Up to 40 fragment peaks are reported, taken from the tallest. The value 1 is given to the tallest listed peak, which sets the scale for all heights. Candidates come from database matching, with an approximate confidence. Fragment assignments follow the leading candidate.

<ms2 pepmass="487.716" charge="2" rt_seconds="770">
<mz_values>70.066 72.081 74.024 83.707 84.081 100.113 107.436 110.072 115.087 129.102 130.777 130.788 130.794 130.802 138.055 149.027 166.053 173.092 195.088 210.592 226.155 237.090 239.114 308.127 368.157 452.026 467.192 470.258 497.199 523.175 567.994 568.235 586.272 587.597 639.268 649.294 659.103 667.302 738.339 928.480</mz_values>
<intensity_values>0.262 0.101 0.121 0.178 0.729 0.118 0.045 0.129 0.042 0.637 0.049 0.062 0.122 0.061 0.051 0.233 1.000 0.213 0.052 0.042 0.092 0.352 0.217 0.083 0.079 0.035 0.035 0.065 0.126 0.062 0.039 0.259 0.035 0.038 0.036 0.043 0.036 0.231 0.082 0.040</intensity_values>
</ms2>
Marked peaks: {"166.053": "y(1)", "237.090": "y(2)", "308.127": "y(3)", "239.114": "b(2)", "368.157": "b(3)", "497.199": "b(4)", "568.235": "b(5)", "667.302": "b(6)", "738.339": "b(7)", "173.092": "y(2)-64", "649.294": "b(6)-18", "467.192": "internal-HEEA", "72.081": "imm(V)", "110.072": "imm(H)"}
Assignment: THEEAVAAM[Oxidation]
Probability: 0.99
Other possibilities: none found
Modifications: oxidation on M9 | Molecular formula: C39H63N11O16S | Monoisotopic mass: 973.4175 Da | Matched intensity: 47% | Backbone bonds with an ion: 7 of 8 | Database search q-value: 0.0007 | Residues whose order the peaks leave open: T1-H2

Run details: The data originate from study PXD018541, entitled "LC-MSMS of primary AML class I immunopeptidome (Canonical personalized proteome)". The sample is from Homo sapiens. Sample conditions: material: leukemic blasts; clinical group: acute myeloid leukemia; extract: MHC class I peptides. No protease was used to prepare these peptides. Acquisition instrument: Q Exactive HF.